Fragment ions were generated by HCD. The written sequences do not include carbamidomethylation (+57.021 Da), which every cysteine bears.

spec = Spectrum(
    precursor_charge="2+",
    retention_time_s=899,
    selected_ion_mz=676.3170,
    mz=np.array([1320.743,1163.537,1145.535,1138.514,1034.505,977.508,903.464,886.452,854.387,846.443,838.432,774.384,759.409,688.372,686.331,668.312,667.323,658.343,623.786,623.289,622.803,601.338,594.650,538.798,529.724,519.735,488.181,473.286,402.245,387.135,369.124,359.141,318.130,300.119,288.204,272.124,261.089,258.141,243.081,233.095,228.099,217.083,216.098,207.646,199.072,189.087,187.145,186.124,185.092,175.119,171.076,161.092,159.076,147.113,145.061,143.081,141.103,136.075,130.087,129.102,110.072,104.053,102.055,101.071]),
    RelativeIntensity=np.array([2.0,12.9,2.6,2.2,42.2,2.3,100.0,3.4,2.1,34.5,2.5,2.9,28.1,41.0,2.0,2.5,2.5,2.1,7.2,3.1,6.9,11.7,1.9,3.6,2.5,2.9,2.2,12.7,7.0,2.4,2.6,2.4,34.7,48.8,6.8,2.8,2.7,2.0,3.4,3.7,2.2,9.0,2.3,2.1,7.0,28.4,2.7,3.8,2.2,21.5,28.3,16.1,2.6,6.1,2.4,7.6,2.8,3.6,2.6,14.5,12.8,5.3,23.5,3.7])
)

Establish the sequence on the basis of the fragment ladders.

Charge 2+ and m/z 676.3170 put the neutral mass of the precursor at 1350.619 Da.

y series from the C-terminal end, starting value H2O + H+ (19.018):
y1 175.119: +156.101 = R
y2 288.204: +113.085 = L/I
y3 402.245: +114.041 = N
y4 473.286: +71.041 = A
y5 601.338: +128.052 = Q
y6 688.372: +87.034 = S
y7 759.409: +71.037 = A
y8 846.443: +87.034 = S
y9 903.464: +57.021 = G
y10 1034.505: +131.041 = M
y11 1163.537: +129.032 = E
Between the last y ion and the whole peptide (MH+): 188.09 = a gap that may be S + T (this step gives no order)

Starting from a proton (1.007), the b series reads from the N-terminus:
b2 189.087: +188.080 = a gap that may be G + M, or S + T (this step gives no order)
b3 318.130: +129.043 = E

The steps fix (188.080 Da)EMGSASQANLR, where a mass stands for residues that they leave open. Each L may be isoleucine.

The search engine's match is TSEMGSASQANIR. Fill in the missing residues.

- TS: calculated 188.080, observed 188.080
Total: 1350.620 Da calculated, 1350.619 Da from the precursor.

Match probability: 99%
Marked peaks: y1+ 175.119 | y2+ 288.204 | y3+ 402.245 | y4+ 473.286 | y5+ 601.338 | y6+ 688.372 | y7+ 759.409 | y8+ 846.443 | y9+ 903.464 | y10+ 1034.505 | y11+ 1163.537 | b2+ 189.087 | b3+ 318.130 | y11-H2O+ 1145.535 | b2-H2O+ 171.076 | b3-H2O+ 300.119 | b5-H2O+ 488.181 | a2+ 161.092 | internal-GS 145.061 | internal-SA 159.076 | internal-SE-H2O 199.072 | internal-SQ 216.098 | internal-SE 217.083 | internal-EM-CO 233.095 | internal-EM-H2O 243.081 | internal-EM 261.089 | Q immonium 101.071 | E immonium 102.055 | M immonium 104.053